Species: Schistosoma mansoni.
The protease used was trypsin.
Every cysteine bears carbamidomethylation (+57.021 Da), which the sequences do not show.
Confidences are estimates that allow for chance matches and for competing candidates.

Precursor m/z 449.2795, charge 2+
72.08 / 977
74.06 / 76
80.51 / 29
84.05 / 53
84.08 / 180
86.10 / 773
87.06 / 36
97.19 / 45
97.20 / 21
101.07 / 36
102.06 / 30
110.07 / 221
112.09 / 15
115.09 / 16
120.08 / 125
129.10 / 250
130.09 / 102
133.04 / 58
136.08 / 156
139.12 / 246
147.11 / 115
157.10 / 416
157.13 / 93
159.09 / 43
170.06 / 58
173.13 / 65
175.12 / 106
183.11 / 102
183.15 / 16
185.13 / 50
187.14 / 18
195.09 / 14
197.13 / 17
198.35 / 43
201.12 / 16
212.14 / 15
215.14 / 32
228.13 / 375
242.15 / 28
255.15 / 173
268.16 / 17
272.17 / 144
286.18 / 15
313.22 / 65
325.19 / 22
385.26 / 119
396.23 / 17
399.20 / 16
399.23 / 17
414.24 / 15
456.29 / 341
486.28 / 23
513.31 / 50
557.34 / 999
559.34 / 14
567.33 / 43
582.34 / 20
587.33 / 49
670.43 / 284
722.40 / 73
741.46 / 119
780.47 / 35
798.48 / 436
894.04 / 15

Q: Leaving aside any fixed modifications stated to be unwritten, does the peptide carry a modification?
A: None to report.

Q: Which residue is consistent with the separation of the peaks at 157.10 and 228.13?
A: Gap: 71.03 | Match: alanine (A) | Residue mass: 71.04

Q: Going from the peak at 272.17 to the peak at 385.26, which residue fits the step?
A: Here the gap is 113.09, a match for leucine or isoleucine (L/I) with its residue mass of 113.08.

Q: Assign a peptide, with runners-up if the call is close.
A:
1. VGALTALPR (99%)

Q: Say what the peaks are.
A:
557.34: y5
72.08: immonium V
86.10: immonium L/I
798.48: y8
157.10: b2
228.13: b3
456.29: y4
670.43: y6
129.10: a2
255.15: y2-NH3
272.17: y2
385.26: y3
741.46: y7
175.12: y1
157.13: internal AL-CO
74.06: immonium T
185.13: internal AL
780.47: y8-H2O
215.14: internal LT
242.15: internal GAL
187.14: internal LT-CO
268.16: internal ALT-H2O
197.13: internal LT-H2O
112.09: immonium R-NH3
286.18: internal ALT